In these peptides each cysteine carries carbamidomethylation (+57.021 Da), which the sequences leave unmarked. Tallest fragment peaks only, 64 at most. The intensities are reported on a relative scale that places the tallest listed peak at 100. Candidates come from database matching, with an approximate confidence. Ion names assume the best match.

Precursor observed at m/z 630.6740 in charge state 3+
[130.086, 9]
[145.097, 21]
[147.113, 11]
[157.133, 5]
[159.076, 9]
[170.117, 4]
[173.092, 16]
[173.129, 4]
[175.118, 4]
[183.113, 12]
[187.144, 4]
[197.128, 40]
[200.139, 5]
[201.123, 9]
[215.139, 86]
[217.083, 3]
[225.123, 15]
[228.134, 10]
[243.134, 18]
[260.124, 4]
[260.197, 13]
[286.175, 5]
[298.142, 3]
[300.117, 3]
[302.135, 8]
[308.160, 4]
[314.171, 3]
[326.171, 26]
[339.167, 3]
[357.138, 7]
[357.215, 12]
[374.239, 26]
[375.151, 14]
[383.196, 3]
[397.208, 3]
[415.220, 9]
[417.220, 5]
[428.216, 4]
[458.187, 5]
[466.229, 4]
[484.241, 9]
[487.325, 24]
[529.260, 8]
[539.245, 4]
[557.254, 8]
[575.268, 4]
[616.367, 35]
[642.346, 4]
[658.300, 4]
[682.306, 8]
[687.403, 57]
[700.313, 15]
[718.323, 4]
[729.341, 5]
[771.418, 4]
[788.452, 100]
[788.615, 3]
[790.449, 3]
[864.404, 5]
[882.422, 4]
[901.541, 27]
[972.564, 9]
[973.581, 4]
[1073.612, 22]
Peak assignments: 147.113 [y1] | 260.197 [y2] | 374.239 [y3] | 487.325 [y4] | 616.367 [y5] | 687.403 [y6] | 788.452 [y7] | 901.541 [y8] | 972.564 [y9] | 1073.612 [y10] | 243.134 [b2] | 718.323 [b7] | 130.086 [y1-NH3] | 357.215 [y3-NH3] | 771.418 [y7-NH3] | 225.123 [b2-H2O] | 326.171 [b3-H2O] | 383.196 [b4-H2O] | 484.241 [b5-H2O] | 700.313 [b7-H2O] | 215.139 [a2] | 145.097 [internal-TA-CO] | 159.076 [internal-TG] | 173.092 [internal-TA] | 173.129 [internal-TV-CO] | 183.113 [internal-TV-H2O] | 200.139 [internal-LN-CO] | 201.123 [internal-TV] | 217.083 [internal-TD] | 228.134 [internal-LN] | 260.124 [internal-TGT] | 286.175 [internal-TAI] | 302.135 [internal-TAE] | 314.171 [internal-AEL] | 375.151 [internal-TGTD] | 415.220 [internal-ITAE] | 428.216 [internal-AELN]
Peptide candidates:
* EITGTDTVTAITAELNLK, probability 0.99
PTMs: none | Elemental formula: C81H140N20O31 | Monoisotopic mass: 1888.9993 Da | Precursor error: +0.4 ppm | Matched intensity: 81% | Backbone bonds with an ion: 12 of 17 | Observed mass: 1889.000 Da | Residues whose order the peaks leave open: E1-I2, T3-T7

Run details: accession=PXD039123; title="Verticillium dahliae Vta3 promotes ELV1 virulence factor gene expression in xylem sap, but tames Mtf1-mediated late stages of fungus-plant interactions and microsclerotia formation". organism=Verticillium dahliae JR2. Conditions of this sample: strain: JR2; material: mycelium; medium: potato dextrose medium; time: 5 days growth; extract: GFP-Trap pull-down eluate. For digestion, trypsin was used. Instrument of acquisition: Q Exactive HF. Charge deconvolution was applied to those fragments whose charge was readable.